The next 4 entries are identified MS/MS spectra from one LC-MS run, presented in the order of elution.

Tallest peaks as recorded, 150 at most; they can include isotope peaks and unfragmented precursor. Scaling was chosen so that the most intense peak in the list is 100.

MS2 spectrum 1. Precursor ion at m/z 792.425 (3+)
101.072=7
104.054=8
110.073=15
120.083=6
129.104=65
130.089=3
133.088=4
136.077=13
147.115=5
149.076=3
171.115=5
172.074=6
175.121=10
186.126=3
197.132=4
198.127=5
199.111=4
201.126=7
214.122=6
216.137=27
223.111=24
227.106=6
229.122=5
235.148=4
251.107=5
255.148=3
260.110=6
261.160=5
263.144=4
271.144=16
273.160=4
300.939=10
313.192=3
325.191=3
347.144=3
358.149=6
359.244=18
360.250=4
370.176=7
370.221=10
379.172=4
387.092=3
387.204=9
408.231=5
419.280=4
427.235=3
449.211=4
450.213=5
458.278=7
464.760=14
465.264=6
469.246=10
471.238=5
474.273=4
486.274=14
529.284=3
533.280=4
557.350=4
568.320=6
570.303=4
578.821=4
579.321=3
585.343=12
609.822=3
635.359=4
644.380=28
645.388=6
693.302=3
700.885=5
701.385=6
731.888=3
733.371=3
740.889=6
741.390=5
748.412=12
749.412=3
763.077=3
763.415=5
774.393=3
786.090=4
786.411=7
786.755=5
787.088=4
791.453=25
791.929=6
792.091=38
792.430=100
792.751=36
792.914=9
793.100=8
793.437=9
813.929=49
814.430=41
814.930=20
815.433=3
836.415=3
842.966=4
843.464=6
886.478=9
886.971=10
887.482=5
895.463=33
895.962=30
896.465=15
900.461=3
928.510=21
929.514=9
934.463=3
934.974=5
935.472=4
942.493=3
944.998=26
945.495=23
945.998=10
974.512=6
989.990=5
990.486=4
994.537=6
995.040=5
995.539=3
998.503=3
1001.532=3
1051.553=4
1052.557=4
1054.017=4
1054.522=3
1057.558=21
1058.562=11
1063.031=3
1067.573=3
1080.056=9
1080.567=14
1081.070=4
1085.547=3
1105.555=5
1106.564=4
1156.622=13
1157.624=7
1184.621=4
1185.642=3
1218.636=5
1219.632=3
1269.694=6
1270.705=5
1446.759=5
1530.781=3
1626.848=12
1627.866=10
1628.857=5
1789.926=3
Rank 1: SKGNVVYPEMLVEHFGLDALR at M+1
Probability: 99%
Elemental formula: C107H168N28O31S
Calculated monoisotopic mass: 2373.2151 Da
Peak assignments: [(104.054, "imm. M"), (110.073, "imm. H"), (120.083, "imm. F"), (136.077, "imm. Y"), (171.115, "internal GL"), (172.074, "internal GN"), (175.121, "y1"), (186.126, "internal KG"), (198.127, "b2-H2O"), (199.111, "b2-NH3"), (201.126, "internal VE-CO"), (214.122, "internal NV"), (216.137, "b2"), (227.106, "internal PE"), (229.122, "internal VE"), (235.148, "internal VY-CO"), (255.148, "b3-H2O"), (263.144, "internal VY"), (271.144, "internal GNV"), (273.160, "b3"), (313.192, "internal NVV"), (358.149, "internal PEM"), (359.244, "y3"), (360.250, "y3 isotope"), (370.176, "b4-NH3"), (387.204, "b4"), (458.278, "a5"), (464.760, "y8(2+)"), (465.264, "y8(2+) isotope"), (469.246, "b5-NH3"), (474.273, "y4"), (486.274, "b5"), (529.284, "y9(2+)"), (557.350, "a6"), (568.320, "b6-NH3"), (570.303, "y10-NH3(2+)"), (578.821, "y10(2+)"), (579.321, "y10(2+) isotope"), (585.343, "b6"), (609.822, "b11(2+)"), (635.359, "y11(2+)"), (644.380, "y6"), (645.388, "y6 isotope"), (700.885, "y12(2+)"), (701.385, "y12(2+) isotope"), (748.412, "b7"), (749.412, "b7 isotope"), (763.077, "y20(3+)"), (763.415, "y20(3+) isotope"), (786.090, "parent-H2O(3+)"), (786.411, "parent-NH3(3+)"), (792.091, "parent(3+)"), (792.430, "parent(3+) isotope"), (813.929, "y14(2+)"), (814.430, "y14(2+) isotope"), (814.930, "y14(2+) 2nd isotope"), (815.433, "y14(2+) 3rd isotope"), (895.463, "y15(2+)"), (895.962, "y15(2+) isotope"), (896.465, "y15(2+) 2nd isotope"), (928.510, "y8"), (929.514, "y8 isotope"), (942.493, "b17-NH3(2+)"), (944.998, "y16(2+)"), (945.495, "y16(2+) isotope"), (945.998, "y16(2+) 2nd isotope"), (974.512, "b9"), (994.537, "y17(2+)"), (995.040, "y17(2+) isotope"), (995.539, "y17(2+) 2nd isotope"), (1051.553, "y18(2+)"), (1057.558, "y9"), (1058.562, "y9 isotope"), (1080.056, "y19(2+)"), (1080.567, "y19(2+) isotope"), (1081.070, "y19(2+) 2nd isotope"), (1105.555, "b10"), (1106.564, "b10 isotope"), (1156.622, "y10"), (1157.624, "y10 isotope"), (1218.636, "b11"), (1219.632, "b11 isotope"), (1446.759, "b13"), (1626.848, "y14"), (1627.866, "y14 isotope"), (1628.857, "y14 2nd isotope"), (1789.926, "y15")]

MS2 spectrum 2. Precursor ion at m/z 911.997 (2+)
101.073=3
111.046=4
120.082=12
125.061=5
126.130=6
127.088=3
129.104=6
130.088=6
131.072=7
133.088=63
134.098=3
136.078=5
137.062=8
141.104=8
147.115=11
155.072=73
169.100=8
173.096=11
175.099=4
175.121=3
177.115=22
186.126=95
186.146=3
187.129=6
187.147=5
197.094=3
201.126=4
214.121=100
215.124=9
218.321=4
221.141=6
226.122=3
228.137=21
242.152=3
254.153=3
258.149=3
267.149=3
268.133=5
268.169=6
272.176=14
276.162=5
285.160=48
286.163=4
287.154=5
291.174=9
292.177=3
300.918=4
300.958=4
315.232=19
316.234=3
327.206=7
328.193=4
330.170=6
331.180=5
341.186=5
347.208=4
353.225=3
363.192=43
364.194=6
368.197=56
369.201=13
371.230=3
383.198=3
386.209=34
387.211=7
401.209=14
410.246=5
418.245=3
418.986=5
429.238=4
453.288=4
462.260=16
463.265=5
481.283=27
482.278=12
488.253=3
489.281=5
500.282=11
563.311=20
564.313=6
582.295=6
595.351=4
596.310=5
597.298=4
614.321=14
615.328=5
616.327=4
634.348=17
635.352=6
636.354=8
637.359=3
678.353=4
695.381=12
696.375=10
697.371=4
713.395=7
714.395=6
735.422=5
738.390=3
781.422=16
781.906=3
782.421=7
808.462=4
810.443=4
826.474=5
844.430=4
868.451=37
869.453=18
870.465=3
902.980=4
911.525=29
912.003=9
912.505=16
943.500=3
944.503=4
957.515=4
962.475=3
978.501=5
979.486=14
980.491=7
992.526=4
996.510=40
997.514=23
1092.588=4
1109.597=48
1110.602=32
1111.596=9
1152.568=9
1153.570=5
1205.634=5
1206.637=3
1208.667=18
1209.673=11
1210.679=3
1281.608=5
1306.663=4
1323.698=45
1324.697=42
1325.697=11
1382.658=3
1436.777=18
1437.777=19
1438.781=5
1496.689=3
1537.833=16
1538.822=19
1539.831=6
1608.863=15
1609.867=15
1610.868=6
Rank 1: NVATIDVLQSFATVSEK at M+1
Probability: 99%
Elemental formula: C80H132N20O28
Calculated monoisotopic mass: 1820.9520 Da
Peak assignments: [(101.073, "imm. Q"), (120.082, "imm. F"), (129.104, "y1-H2O"), (130.088, "y1-NH3"), (147.115, "y1"), (173.096, "internal AT"), (186.126, "a2"), (187.129, "a2 isotope"), (197.094, "b2-NH3"), (201.126, "internal TV"), (214.121, "b2"), (215.124, "b2 isotope"), (242.152, "internal LQ"), (258.149, "y2-H2O"), (267.149, "b3-H2O"), (268.133, "b3-NH3"), (276.162, "y2"), (285.160, "b3"), (286.163, "b3 isotope"), (328.193, "internal IDV"), (330.170, "internal TID"), (363.192, "y3"), (364.194, "y3 isotope"), (368.197, "b4-H2O"), (369.201, "b4-H2O isotope"), (386.209, "b4"), (387.211, "b4 isotope"), (401.209, "internal ATID"), (429.238, "internal TIDV"), (462.260, "y4"), (463.265, "y4 isotope"), (481.283, "b5-H2O"), (563.311, "y5"), (564.313, "y5 isotope"), (596.310, "b6-H2O"), (597.298, "b6-NH3"), (614.321, "b6"), (615.328, "b6 isotope"), (634.348, "y6"), (635.352, "y6 isotope"), (695.381, "b7-H2O"), (713.395, "b7"), (714.395, "b7 isotope"), (781.422, "y7"), (782.421, "y7 isotope"), (808.462, "b8-H2O"), (826.474, "b8"), (868.451, "y8"), (869.453, "y8 isotope"), (902.980, "parent-NH3(2+)"), (978.501, "y9-H2O"), (979.486, "y9-NH3"), (980.491, "y9-NH3 isotope"), (996.510, "y9"), (997.514, "y9 isotope"), (1109.597, "y10"), (1110.602, "y10 isotope"), (1208.667, "y11"), (1209.673, "y11 isotope"), (1210.679, "y11 2nd isotope"), (1306.663, "y12-NH3"), (1323.698, "y12"), (1324.697, "y12 isotope"), (1325.697, "y12 2nd isotope"), (1436.777, "y13"), (1437.777, "y13 isotope"), (1438.781, "y13 2nd isotope"), (1537.833, "y14"), (1608.863, "y15"), (1609.867, "y15 isotope"), (1610.868, "y15 2nd isotope")]

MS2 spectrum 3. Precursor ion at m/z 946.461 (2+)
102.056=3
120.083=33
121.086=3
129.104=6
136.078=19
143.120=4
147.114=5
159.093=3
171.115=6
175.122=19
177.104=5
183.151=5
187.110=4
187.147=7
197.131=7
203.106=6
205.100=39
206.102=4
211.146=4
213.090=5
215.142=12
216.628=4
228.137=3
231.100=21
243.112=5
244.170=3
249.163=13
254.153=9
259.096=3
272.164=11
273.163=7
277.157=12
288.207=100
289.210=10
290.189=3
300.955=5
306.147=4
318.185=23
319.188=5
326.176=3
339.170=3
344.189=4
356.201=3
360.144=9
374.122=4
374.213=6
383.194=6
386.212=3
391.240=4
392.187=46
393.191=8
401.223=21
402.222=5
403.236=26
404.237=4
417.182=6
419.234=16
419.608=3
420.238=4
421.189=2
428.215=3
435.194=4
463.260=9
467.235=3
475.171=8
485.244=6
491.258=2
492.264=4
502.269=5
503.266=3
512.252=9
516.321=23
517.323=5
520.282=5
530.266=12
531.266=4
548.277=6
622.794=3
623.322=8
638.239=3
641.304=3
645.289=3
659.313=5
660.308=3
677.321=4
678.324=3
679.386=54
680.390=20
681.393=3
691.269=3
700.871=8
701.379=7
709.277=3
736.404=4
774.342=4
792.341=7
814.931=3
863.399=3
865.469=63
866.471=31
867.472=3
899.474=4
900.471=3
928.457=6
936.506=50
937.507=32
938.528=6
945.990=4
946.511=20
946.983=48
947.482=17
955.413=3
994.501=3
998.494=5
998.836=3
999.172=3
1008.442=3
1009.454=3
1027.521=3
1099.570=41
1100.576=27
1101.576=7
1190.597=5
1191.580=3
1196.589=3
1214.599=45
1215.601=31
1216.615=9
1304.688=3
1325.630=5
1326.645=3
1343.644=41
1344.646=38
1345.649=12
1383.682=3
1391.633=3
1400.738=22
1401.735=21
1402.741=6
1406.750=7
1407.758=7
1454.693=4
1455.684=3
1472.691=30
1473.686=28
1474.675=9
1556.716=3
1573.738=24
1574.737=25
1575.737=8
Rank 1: FGLTEEDYAWYLDLR at M+1
Probability: 99%
Elemental formula: C89H123N19O27
Calculated monoisotopic mass: 1889.8836 Da
Peak assignments: [(102.056, "imm. E"), (120.083, "imm. F"), (121.086, "imm. F isotope"), (136.078, "imm. Y"), (143.120, "internal GL-CO"), (159.093, "imm. W"), (171.115, "internal GL"), (175.122, "y1"), (177.104, "a2"), (187.147, "internal LT-CO"), (197.131, "internal LT-H2O"), (203.106, "internal TE-CO"), (205.100, "b2"), (206.102, "b2 isotope"), (213.090, "internal TE-H2O"), (215.142, "internal LT"), (231.100, "internal TE"), (249.163, "internal YL-CO"), (254.153, "internal GLT-H2O"), (259.096, "internal EE"), (272.164, "internal GLT"), (277.157, "internal YL"), (288.207, "y2"), (289.210, "y2 isotope"), (290.189, "a3"), (318.185, "b3"), (319.188, "b3 isotope"), (360.144, "internal TEE"), (374.122, "internal EED"), (386.212, "y3-NH3"), (391.240, "a4"), (392.187, "internal YLD"), (393.191, "internal YLD isotope"), (401.223, "b4-H2O"), (403.236, "y3"), (404.237, "y3 isotope"), (419.234, "b4"), (420.238, "b4 isotope"), (475.171, "internal TEED"), (516.321, "y4"), (517.323, "y4 isotope"), (520.282, "a5"), (530.266, "b5-H2O"), (531.266, "b5-H2O isotope"), (548.277, "b5"), (659.313, "b6-H2O"), (677.321, "b6"), (678.324, "b6 isotope"), (679.386, "y5"), (680.390, "y5 isotope"), (681.393, "y5 2nd isotope"), (774.342, "b7-H2O"), (865.469, "y6"), (866.471, "y6 isotope"), (867.472, "y6 2nd isotope"), (936.506, "y7"), (937.507, "y7 isotope"), (955.413, "b8"), (1008.442, "b9-H2O"), (1009.454, "b9-H2O isotope"), (1099.570, "y8"), (1100.576, "y8 isotope"), (1101.576, "y8 2nd isotope"), (1196.589, "y9-H2O"), (1214.599, "y9"), (1215.601, "y9 isotope"), (1216.615, "y9 2nd isotope"), (1325.630, "y10-H2O"), (1343.644, "y10"), (1344.646, "y10 isotope"), (1345.649, "y10 2nd isotope"), (1472.691, "y11"), (1473.686, "y11 isotope"), (1556.716, "y12-NH3"), (1573.738, "y12"), (1574.737, "y12 isotope"), (1575.737, "y12 2nd isotope")]

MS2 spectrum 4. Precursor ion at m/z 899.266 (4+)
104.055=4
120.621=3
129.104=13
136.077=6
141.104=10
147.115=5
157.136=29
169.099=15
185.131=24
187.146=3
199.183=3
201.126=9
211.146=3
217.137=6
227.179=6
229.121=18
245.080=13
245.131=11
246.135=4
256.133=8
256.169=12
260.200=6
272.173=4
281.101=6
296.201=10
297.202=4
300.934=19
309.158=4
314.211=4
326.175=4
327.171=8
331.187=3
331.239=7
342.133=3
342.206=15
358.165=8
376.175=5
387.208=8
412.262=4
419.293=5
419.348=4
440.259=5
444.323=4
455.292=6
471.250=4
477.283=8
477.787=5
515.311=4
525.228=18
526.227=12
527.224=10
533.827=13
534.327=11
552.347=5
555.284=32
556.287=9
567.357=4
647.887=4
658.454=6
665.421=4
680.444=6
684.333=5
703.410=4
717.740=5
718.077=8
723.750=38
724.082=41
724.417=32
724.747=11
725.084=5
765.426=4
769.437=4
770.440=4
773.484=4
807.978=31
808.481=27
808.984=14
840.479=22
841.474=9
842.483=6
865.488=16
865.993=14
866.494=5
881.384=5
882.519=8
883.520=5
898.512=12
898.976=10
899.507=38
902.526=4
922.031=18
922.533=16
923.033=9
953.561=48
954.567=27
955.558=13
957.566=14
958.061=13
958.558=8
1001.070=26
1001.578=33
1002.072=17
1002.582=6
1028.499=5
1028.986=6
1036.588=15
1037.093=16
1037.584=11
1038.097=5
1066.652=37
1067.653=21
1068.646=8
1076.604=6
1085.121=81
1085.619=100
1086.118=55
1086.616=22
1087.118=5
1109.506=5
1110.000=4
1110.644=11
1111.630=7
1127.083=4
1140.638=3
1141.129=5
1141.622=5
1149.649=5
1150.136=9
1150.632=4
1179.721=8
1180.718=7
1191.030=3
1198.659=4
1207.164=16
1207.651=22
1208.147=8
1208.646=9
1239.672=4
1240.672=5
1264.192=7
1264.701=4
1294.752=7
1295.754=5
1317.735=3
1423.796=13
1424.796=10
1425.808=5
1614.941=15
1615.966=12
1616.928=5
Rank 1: AIAMKPDILLLDEPASALDPISTSKVEDTLLALK at M+2
Probability: 99%
Elemental formula: C161H275N37O52S
Calculated monoisotopic mass: 3590.9733 Da
Peak assignments: [(104.055, "imm. M"), (129.104, "y1-H2O"), (141.104, "internal PA-CO"), (147.115, "y1"), (157.136, "a2"), (169.099, "internal PA"), (185.131, "b2"), (199.183, "internal IL-CO"), (201.126, "internal IS"), (211.146, "internal PI"), (227.179, "internal IL"), (229.121, "internal DI"), (245.080, "internal DE"), (256.133, "internal PAS"), (256.169, "b3"), (260.200, "y2"), (314.211, "y3-NH3"), (326.175, "internal PDI"), (327.171, "internal PASA"), (331.239, "y3"), (342.133, "internal DEP"), (342.206, "internal DIL"), (358.165, "internal LDE"), (387.208, "b4"), (444.323, "y4"), (455.292, "internal DILL"), (471.250, "internal LLDE"), (477.283, "b9(2+)"), (477.787, "b9(2+) isotope"), (515.311, "b5"), (533.827, "b10(2+)"), (534.327, "b10(2+) isotope"), (552.347, "internal PDILL"), (555.284, "internal PASALD"), (556.287, "internal PASALD isotope"), (647.887, "b12(2+)"), (658.454, "y6"), (703.410, "b13-H2O(2+)"), (723.750, "y21(3+)"), (724.082, "y21(3+) isotope"), (724.417, "y21(3+) 2nd isotope"), (724.747, "y21(3+) 3rd isotope"), (773.484, "y7"), (807.978, "y15(2+)"), (808.481, "y15(2+) isotope"), (808.984, "y15(2+) 2nd isotope"), (840.479, "b8"), (865.488, "y16(2+)"), (865.993, "y16(2+) isotope"), (866.494, "y16(2+) 2nd isotope"), (902.526, "y8"), (922.031, "y17(2+)"), (922.533, "y17(2+) isotope"), (923.033, "y17(2+) 2nd isotope"), (953.561, "b9"), (954.567, "b9 isotope"), (957.566, "y18(2+)"), (958.061, "y18(2+) isotope"), (958.558, "y18(2+) 2nd isotope"), (1001.070, "y19(2+)"), (1001.578, "y19(2+) isotope"), (1002.072, "y19(2+) 2nd isotope"), (1002.582, "y19(2+) 3rd isotope"), (1036.588, "y20(2+)"), (1037.093, "y20(2+) isotope"), (1066.652, "b10"), (1067.653, "b10 isotope"), (1076.604, "y21-NH3(2+)"), (1085.121, "y21(2+)"), (1085.619, "y21(2+) isotope"), (1086.118, "y21(2+) 2nd isotope"), (1086.616, "y21(2+) 3rd isotope"), (1111.630, "b32(3+)"), (1140.638, "y22-H2O(2+)"), (1141.129, "y22-NH3(2+)"), (1141.622, "y22-NH3(2+) isotope"), (1149.649, "y22(2+)"), (1179.721, "b11"), (1180.718, "b11 isotope"), (1198.659, "y23-NH3(2+)"), (1207.164, "y23(2+)"), (1294.752, "b12"), (1295.754, "b12 isotope"), (1423.796, "b13"), (1424.796, "b13 isotope"), (1425.808, "b13 2nd isotope"), (1614.941, "y15")]

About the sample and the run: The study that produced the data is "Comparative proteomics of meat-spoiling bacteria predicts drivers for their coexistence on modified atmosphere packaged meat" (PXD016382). Sample details: material: bacterial cells; medium: meat simulation medium; time: exponential growth phase. Enzyme used for proteolysis: trypsin. Precursors were fragmented using HCD; instrument: Q Exactive HF-X.